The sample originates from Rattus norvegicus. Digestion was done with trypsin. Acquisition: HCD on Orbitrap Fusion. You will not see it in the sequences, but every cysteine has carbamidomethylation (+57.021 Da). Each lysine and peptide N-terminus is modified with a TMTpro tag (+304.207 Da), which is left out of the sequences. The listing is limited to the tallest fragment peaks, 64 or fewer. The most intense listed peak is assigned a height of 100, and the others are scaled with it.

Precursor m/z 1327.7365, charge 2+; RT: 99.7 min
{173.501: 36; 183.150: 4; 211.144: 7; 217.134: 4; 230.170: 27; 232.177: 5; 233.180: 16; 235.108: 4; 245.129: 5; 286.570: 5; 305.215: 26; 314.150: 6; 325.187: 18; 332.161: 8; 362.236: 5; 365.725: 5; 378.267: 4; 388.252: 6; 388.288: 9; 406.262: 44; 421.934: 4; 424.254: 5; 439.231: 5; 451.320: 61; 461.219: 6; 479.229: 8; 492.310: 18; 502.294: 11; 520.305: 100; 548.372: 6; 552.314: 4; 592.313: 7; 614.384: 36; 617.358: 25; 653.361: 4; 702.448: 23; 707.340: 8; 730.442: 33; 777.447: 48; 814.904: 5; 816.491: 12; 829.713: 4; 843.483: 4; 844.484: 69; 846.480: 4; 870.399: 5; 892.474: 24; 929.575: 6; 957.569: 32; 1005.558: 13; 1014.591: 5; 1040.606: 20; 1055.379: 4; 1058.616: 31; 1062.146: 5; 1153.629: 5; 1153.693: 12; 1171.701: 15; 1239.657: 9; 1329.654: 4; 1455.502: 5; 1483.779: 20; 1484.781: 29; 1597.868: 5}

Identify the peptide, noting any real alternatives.
TNPLNITLPFSFIDYYK
Estimated probability: 99%

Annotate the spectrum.
internal PL-CO 183.150, internal PL 211.144, internal PF-CO 217.134, internal FS 235.108, internal PF 245.129, tag ion 305.215, internal PFS-H2O 314.150, internal NPL 325.187, internal PFS 332.161, a1 378.267, b1 406.262, internal NPLN 439.231, y1 451.320, internal PFSF 479.229, a2 492.310, b2-H2O 502.294, b2 520.305, internal PFSFI 592.313, y2 614.384, b3 617.358, a4 702.448, internal PFSFID 707.340, b4 730.442, y3 777.447, a5 816.491, b5 844.484, y4 892.474, a6 929.575, b6 957.569, y5 1005.558, b7-H2O 1040.606, b7 1058.616, b8-H2O 1153.693, b8 1171.701, y7 1239.657, y9 1483.779, y9 13C 1484.781